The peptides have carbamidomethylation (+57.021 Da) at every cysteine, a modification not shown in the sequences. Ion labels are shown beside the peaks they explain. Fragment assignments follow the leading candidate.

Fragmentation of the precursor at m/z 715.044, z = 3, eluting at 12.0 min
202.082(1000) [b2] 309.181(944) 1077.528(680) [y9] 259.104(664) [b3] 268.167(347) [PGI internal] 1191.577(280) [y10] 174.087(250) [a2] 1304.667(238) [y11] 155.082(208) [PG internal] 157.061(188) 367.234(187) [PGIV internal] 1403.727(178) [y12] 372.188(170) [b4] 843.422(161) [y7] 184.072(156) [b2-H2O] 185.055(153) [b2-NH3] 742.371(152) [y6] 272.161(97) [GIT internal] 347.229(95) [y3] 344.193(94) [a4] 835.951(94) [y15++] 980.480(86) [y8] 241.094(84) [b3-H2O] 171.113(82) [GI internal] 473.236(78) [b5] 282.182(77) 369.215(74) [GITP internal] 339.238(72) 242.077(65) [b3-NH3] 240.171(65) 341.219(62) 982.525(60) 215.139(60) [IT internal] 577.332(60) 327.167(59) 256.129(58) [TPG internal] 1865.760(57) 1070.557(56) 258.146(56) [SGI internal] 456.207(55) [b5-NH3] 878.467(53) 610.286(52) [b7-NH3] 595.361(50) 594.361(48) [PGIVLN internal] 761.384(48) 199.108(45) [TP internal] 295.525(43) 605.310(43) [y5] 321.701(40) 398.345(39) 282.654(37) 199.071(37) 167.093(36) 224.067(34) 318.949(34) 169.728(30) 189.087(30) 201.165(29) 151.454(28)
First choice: NSGITPGIVLNPHTHEESIK
Confidence: 0.65
Other candidates: NSGITPGIVLNPHTHEESLK (prob. 0.35)

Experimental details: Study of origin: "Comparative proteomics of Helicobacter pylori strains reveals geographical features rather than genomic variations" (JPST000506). Experimental condition: organism: Helicobacter pylori. Protease for the digest: trypsin.